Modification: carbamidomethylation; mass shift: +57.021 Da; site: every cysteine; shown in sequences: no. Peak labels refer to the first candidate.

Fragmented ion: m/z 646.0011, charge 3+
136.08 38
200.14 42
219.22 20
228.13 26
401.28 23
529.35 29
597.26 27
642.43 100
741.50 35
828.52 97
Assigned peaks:
imm Y 136.08
a_2 200.14
b_2 228.13
y_3 401.28
y_4 529.35
y_5 642.43
y_6 741.50
y_7 828.52
Putative peptide: NIWDSEEYASVLQLLR
Probability: 0.90
Mods: none
Formula: C87H134N22O28
Share of listed intensity explained: 89%
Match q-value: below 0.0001
Source protein: Origin recognition complex subunit 3 (ORC3, Q9UBD5)
Protein positions: 446-461
Residues the ladder does not order: N1-I2, W3-A9, L14-R16

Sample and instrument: Sampled organism(s): Homo sapiens. Experimental condition: strain: HEK293T; material: cells; treatment: paclitaxel (mitotic arrest); time: mitosis; medium: DMEM with 10% fetal bovine serum; extract: anti-FLAG immunoprecipitation, in-gel digest. Protease used: trypsin. Instrument: Q Exactive HF, HCD.